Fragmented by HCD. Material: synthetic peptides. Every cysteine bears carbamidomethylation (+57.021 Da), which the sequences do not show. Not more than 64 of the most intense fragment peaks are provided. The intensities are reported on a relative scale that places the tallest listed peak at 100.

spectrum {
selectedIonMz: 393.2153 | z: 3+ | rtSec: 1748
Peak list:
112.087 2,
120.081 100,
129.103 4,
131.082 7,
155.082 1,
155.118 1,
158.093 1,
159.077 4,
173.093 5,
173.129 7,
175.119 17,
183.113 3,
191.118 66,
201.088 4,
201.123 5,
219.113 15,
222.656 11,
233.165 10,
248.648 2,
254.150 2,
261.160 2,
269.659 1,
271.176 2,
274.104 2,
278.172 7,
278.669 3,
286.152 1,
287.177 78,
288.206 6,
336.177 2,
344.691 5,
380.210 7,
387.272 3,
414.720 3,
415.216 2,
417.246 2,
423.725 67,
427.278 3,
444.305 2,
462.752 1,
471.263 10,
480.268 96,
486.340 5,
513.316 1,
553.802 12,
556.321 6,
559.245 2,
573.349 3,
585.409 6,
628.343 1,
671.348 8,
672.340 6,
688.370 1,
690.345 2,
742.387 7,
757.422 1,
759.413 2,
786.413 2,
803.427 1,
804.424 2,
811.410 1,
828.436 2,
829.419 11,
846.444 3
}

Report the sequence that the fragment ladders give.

Precursor: m/z 393.2153; charge: 3+; neutral mass: 1176.624 Da.

y series | from C-terminus | start H2O + H+ (19.018):
y1 175.119: +156.101 = R
y2 288.206: +113.087 = L/I
y3 444.305: +156.099 = R
y4 573.349: +129.044 = E
y5 688.370: +115.021 = D
y6 759.413: +71.043 = A
y7 846.444: +87.031 = S
Delta mass, final y ion to intact peptide (MH+): 331.19 = a stretch of undetermined residues

Sequence with mass gaps: <gap 331.19>SADERLR. L stands for leucine or isoleucine, which have the same mass.

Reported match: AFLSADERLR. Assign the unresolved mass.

331.19 = AFL (calculated 331.190)
Calculated mass 1176.625 Da; observed 1176.624 Da.

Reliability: firm
Peak annotations: 175.119 y1, 288.206 y2, 444.305 y3, 222.656 y3^2, 573.349 y4, 287.177 y4^2, 688.370 y5, 344.691 y5^2, 759.413 y6, 380.210 y6^2, 846.444 y7, 423.725 y7^2, 480.268 y8^2, 553.802 y9^2, 219.113 b2, 158.093 y1-17, 271.176 y2-17, 427.278 y3-17, 556.321 y4-17, 278.172 y4-18^2, 671.348 y5-17, 336.177 y5-17^2, 742.387 y6-17, 828.436 y7-18, 829.419 y7-17, 414.720 y7-18^2, 415.216 y7-17^2, 471.263 y8-18^2, 191.118 a2, 131.082 internal-SA-28, 159.077 internal-SA, 173.129 internal-LS-28, 183.113 internal-LS-18, 201.123 internal-LS, 233.165 internal-FL-28, 261.160 internal-FL, 274.104 internal-SAD, 286.152 internal-ER, 112.087 imm(R-17), 120.081 imm(F)